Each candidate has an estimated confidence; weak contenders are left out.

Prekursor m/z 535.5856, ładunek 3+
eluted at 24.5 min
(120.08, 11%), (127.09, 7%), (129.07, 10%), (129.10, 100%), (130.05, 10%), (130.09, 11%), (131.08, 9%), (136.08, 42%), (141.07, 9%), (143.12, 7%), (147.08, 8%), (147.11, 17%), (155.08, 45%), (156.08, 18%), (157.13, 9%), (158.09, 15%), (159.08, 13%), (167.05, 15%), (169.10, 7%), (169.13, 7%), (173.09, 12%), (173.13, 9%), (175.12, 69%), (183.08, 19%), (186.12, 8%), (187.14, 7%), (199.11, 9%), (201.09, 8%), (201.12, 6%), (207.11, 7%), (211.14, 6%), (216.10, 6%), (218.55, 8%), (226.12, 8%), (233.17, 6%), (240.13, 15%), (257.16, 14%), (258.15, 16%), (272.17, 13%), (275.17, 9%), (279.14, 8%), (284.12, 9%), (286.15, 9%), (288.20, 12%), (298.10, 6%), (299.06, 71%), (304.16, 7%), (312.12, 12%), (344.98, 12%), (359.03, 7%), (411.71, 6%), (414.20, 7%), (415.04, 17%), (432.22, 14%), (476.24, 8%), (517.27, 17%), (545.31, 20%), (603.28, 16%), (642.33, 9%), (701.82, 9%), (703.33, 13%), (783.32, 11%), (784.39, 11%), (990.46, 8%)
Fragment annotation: 136.08 (immonium Y), 155.08 (a2), 158.09 (y1-17), 175.12 (y1), 183.08 (b2), 284.12 (a3), 286.15 (y2-18), 304.16 (y2), 312.12 (b3), 411.71 (y6^2), 432.22 (y3), 476.24 (y7^2), 603.28 (y9-17^2), 642.33 (y5-17), 703.33 (y11-17^2), 783.32 (b7)
Sequences that fit: {"[-17.0265]-QAEADREYARQER": "very strong"}
Calculated mass: 1603.7339 Da; Mass error: +0.7 ppm; Share of listed intensity explained: 32%; Neutral mass: 1603.735 Da; Order not shown by the fragments: Q1-A2, A4-R6, Y8-R10

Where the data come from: The sample: material: conidial surface peptides (trypsin shaving); medium: potato dextrose agar. Proteins were digested with trypsin. The mass spectrometer was Q Exactive HF.